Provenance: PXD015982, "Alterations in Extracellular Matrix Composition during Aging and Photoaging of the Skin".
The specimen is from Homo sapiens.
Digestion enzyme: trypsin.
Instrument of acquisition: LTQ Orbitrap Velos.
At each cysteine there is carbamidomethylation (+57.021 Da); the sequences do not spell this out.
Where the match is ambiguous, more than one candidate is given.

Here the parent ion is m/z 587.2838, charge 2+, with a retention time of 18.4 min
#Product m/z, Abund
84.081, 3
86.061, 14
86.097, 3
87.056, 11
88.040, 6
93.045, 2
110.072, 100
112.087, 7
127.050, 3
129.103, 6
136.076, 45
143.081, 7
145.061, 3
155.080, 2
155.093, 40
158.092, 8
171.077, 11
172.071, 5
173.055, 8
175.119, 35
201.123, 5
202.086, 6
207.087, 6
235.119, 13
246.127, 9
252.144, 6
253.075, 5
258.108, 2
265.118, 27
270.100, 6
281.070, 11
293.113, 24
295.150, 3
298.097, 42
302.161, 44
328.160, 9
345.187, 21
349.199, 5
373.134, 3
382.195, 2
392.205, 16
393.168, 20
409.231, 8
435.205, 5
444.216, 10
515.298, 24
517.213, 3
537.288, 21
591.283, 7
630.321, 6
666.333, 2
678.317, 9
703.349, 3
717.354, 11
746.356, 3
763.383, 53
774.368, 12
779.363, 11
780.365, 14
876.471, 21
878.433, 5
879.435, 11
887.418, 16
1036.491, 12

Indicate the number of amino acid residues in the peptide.
Its length is 10 residues.

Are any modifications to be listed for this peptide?
None to report.

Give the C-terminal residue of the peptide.
The residue is arginine (R).

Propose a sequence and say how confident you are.
HCLPEGAPHR
Confidence in the match: 99%

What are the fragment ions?
175.119 y1 | 409.231 y3 | 537.288 y5 | 666.333 y6 | 763.383 y7 | 382.195 y7++ | 876.471 y8 | 1036.491 y9 | 298.097 b2 | 158.092 y1-NH3 | 295.150 y2-NH3 | 392.205 y3-NH3 | 746.356 y7-NH3 | 393.168 b3-H2O | 270.100 a2 | 235.119 int. PH | 258.108 int. EGA | 86.097 L/I immonium | 110.072 H immonium | 112.087 R-NH3 immonium
Probably co-isolated: YEVTSGGGGTSR/2 at m/z 585.77, with 293.113 b2 | 591.283 y7 | 678.317 y8 | 779.363 y9 | 878.433 y10